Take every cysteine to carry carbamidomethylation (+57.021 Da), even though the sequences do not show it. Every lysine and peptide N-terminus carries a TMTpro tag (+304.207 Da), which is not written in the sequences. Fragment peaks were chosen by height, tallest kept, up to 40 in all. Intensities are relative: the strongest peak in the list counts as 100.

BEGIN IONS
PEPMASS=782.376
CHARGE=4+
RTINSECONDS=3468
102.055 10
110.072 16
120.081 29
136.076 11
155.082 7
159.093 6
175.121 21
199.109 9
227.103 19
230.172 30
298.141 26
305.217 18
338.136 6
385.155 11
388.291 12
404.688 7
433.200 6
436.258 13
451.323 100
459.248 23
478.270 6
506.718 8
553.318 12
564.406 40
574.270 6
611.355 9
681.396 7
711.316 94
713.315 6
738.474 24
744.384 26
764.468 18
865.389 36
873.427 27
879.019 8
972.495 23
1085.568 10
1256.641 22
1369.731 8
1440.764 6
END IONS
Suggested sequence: MCDPGM(ox)TAFEPEALGNLVEGLDFHR, probability 99%
Share of listed intensity explained: 58%
Backbone bonds with an ion: 13 of 24
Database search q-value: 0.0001
Taxon: Mus musculus
Precursor neutral mass: 3125.475 Da
Explained peaks: Imm-E = 102.055, Imm-H = 110.072, Imm-F = 120.081, int. PG = 155.082, y(1) = 175.121, int. EP-CO = 199.109, int. EP = 227.103, int. PEA = 298.141, intact tag = 305.217, b(1) = 436.258, y(3) = 459.248, y(4) = 574.270, b(3) = 711.316, y(6) = 744.384, b(5) = 865.389, y(7) = 873.427, y(8) = 972.495, y(9) = 1085.568, y(11) = 1256.641, y(12) = 1369.731, y(13) = 1440.764

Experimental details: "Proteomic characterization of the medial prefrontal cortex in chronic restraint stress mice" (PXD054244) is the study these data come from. The sample was obtained from Mus musculus. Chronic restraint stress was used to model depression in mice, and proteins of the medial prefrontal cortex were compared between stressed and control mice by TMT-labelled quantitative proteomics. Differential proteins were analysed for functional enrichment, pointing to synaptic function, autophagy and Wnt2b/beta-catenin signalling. The proteins had been digested by trypsin. Instrument for these spectra: Orbitrap Fusion Lumos.